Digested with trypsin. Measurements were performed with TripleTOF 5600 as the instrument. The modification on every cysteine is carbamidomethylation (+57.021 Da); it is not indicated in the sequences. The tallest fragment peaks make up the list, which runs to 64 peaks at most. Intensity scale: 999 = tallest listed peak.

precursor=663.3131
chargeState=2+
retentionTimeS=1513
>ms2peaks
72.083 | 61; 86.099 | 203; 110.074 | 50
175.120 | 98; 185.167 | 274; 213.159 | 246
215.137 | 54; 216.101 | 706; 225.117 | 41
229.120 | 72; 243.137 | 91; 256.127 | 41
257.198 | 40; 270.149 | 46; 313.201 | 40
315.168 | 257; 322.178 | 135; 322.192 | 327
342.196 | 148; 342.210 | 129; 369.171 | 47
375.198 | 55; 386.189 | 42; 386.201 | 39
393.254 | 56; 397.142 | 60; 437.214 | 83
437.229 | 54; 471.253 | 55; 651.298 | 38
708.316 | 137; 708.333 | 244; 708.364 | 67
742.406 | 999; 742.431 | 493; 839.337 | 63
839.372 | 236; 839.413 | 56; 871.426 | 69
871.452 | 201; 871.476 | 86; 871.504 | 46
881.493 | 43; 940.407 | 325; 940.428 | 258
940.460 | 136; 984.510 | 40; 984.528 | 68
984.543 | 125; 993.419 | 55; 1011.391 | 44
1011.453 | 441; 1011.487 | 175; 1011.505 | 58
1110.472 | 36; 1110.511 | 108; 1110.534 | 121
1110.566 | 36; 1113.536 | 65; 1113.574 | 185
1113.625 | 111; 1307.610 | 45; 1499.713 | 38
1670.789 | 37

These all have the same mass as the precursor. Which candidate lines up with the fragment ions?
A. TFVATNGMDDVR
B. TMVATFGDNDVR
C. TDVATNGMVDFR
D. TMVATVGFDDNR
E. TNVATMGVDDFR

TNVATMGVDDFR, option E. b and y ions with a match: 1 for A, 2 for B, 3 for C, 1 for D and 12 for E.

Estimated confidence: 99%
Fragment ions: 72.083 [immonium V]; 175.120 [y1]; 216.101 [b2]; 315.168 [b3]; 322.192 [y2]; 369.171 [b4-NH3]; 386.201 [b4]; 437.214 [y3]; 651.298 [y5]; 708.333 [y6]; 839.372 [y7]; 940.428 [y8]; 1011.453 [y9]; 1110.534 [y10]